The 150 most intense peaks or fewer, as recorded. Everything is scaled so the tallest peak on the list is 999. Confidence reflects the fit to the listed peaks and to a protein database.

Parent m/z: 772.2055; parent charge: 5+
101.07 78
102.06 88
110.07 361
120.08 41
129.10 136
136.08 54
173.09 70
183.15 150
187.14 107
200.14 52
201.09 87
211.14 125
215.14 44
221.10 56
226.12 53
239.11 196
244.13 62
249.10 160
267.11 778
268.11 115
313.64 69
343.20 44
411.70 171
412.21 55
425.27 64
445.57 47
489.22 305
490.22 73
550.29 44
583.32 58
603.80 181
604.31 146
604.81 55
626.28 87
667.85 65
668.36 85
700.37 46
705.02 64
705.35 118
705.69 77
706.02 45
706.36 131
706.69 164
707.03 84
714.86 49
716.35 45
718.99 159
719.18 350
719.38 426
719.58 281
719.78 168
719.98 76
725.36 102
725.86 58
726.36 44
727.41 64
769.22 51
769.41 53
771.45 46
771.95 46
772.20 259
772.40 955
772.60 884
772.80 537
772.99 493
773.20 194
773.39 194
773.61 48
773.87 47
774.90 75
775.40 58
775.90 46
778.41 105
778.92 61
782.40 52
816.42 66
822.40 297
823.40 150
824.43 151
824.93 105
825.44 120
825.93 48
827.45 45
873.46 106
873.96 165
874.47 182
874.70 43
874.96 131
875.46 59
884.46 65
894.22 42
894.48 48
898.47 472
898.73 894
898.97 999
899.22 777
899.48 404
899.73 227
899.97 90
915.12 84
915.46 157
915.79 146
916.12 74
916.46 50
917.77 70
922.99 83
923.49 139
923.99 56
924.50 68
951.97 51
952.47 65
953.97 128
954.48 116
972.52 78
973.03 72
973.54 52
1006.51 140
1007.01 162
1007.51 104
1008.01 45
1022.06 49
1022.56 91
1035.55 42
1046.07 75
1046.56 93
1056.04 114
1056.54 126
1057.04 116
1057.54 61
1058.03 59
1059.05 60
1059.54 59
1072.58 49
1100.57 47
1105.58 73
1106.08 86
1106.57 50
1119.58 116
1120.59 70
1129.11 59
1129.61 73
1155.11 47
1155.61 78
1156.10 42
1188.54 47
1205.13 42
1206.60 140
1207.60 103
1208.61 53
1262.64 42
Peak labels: [(102.06, "immonium E"), (110.07, "immonium H"), (239.11, "a_2"), (249.10, "b_2-18"), (267.11, "b_2"), (268.11, "b_2 M+1"), (313.64, "y_5^2+"), (343.20, "internal VDK"), (411.70, "y_7^2+"), (412.21, "y_7^2+ M+1"), (445.57, "y_12^3+"), (489.22, "y_4"), (490.22, "y_4 M+1"), (603.80, "y_11^2+"), (604.31, "y_11^2+ M+1"), (604.81, "y_11^2+ M+2"), (626.28, "y_5"), (667.85, "y_12^2+"), (668.36, "y_12^2+ M+1"), (716.35, "y_13-18^2+"), (727.41, "b_13^2+"), (772.20, "p^5+"), (772.40, "p^5+ M+1"), (772.60, "p^5+ M+2"), (772.80, "p^5+ M+3"), (774.90, "y_14^2+"), (775.40, "y_14^2+ M+1"), (775.90, "y_14^2+ M+2"), (822.40, "y_7"), (823.40, "y_7 M+1"), (824.43, "y_15^2+"), (824.93, "y_15^2+ M+1"), (825.44, "y_15^2+ M+2"), (825.93, "y_15^2+ M+3"), (827.45, "b_15^2+"), (873.96, "y_16^2+"), (874.47, "y_16^2+ M+1"), (874.96, "y_16^2+ M+2"), (875.46, "y_16^2+ M+3"), (884.46, "b_16^2+"), (923.49, "y_17^2+"), (923.99, "y_17^2+ M+1"), (924.50, "y_17^2+ M+2"), (1006.51, "b_18^2+"), (1007.01, "b_18^2+ M+1"), (1007.51, "b_18^2+ M+2"), (1008.01, "b_18^2+ M+3"), (1056.04, "b_19^2+"), (1056.54, "b_19^2+ M+1"), (1057.04, "b_19^2+ M+2"), (1057.54, "b_19^2+ M+3"), (1105.58, "b_20^2+"), (1106.08, "b_20^2+ M+1"), (1106.57, "b_20^2+ M+2"), (1155.11, "b_21^2+"), (1155.61, "b_21^2+ M+1"), (1206.60, "y_11"), (1207.60, "y_11 M+1"), (1208.61, "y_11 M+2")]
Peptide: HEPPVTAEPIRLLAENEDVVVVDKPSSIPVHPC[Carbamidomethyl]GR, good
Elemental formula: C169H274N48O53S
Theoretical neutral mass: 3855.9942 Da
Precursor error: -0.8 ppm
Cleavages seen: 13 of 34
Protein's organism: Homo sapiens
Observed mass: 3855.991 Da

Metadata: The sample material stems from Homo sapiens. The sample: extract: whole proteome; method: triplex SILAC (light/medium/heavy), basic reversed-phase fractionation, Q Exactive; silac mix: light lenalidomide 1 uM, medium lenalidomide 10 uM, heavy DMSO; fraction: 07. Protease used: trypsin. Fragmentation was carried out by HCD.